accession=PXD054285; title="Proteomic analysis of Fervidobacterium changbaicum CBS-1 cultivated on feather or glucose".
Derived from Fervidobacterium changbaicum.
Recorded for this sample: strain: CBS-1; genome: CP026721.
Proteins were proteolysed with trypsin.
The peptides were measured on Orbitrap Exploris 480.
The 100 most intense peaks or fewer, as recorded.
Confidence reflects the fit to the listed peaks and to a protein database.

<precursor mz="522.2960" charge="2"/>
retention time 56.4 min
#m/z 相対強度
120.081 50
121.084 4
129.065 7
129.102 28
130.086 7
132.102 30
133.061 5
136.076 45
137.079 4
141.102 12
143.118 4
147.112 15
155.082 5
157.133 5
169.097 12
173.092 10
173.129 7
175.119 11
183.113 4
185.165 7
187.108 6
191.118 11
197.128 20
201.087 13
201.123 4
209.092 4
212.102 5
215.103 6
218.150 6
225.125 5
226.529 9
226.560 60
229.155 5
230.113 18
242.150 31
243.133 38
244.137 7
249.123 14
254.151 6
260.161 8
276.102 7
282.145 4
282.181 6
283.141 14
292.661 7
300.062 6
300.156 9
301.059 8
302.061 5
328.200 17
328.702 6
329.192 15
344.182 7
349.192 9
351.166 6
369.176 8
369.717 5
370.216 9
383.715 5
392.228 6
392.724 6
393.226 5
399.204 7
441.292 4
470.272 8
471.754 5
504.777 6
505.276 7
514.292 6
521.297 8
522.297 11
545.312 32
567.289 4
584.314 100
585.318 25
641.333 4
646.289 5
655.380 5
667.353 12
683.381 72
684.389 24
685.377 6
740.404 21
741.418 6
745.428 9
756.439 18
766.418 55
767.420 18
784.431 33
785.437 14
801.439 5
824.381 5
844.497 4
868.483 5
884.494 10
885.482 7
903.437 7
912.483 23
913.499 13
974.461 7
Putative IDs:
#1 GGVRVDVTQL, very high, 99%
Modified residues: none | Calculated mass: 1042.5771 Da | Explained intensity: 43% | Cleavages seen: 5 of 9 | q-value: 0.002 | Precursor neutral mass: 1042.577 Da | Cleavage: one end was not made by the enzyme
Labelled peaks: 584.314 b6 | 683.381 b7 | 766.418 b8-H2O | 243.133 y2-NH3 | 784.431 b8 | 242.150 y2-H2O | 132.102 y1 | 585.318 b6 13C | 684.389 b7 13C | 912.483 b9 | 767.420 b8-H2O 13C | 756.439 a8 | 785.437 b8 13C | 522.297 prec 2+ | 884.494 a9 | 370.216 b4 | 260.161 y2 | 470.272 int. VRVD | 292.661 b6 2+ | 244.137 y2-NH3 13C | 344.182 y3-NH3 | 392.724 b8 2+ | 383.715 b8-H2O 2+ | 393.226 b8 2+ 13C | 567.289 b6-NH3